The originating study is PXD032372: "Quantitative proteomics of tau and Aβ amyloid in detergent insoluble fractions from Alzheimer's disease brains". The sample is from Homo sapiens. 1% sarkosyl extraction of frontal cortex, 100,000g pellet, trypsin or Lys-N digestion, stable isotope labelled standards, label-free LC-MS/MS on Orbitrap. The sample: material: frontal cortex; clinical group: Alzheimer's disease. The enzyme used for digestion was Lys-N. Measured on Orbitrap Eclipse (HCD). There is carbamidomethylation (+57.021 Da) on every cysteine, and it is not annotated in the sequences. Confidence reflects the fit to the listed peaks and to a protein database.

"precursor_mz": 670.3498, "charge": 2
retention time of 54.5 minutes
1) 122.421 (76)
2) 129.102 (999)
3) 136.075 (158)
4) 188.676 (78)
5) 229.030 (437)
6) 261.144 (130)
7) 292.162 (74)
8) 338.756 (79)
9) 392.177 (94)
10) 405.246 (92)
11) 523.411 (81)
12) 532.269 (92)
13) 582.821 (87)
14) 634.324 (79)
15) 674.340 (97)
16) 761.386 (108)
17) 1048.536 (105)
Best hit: KYLDVSKNMLE
Confidence in the match: 0.90
PTMs: none
Chemical formula: C59H98N14O19S
Calculated mass: 1338.6853 Da
Precursor error: -0.2 ppm
Intensity explained: 22%
From protein: Oligodendrocyte-myelin glycoprotein (OMG, P23515)
Position in protein: 126-136
Protein's organism: Homo sapiens
Fragment assignments:
imm(Y)	136.075
y2	261.144
b2	292.162
b3	405.246
y5	634.324
y9	1048.536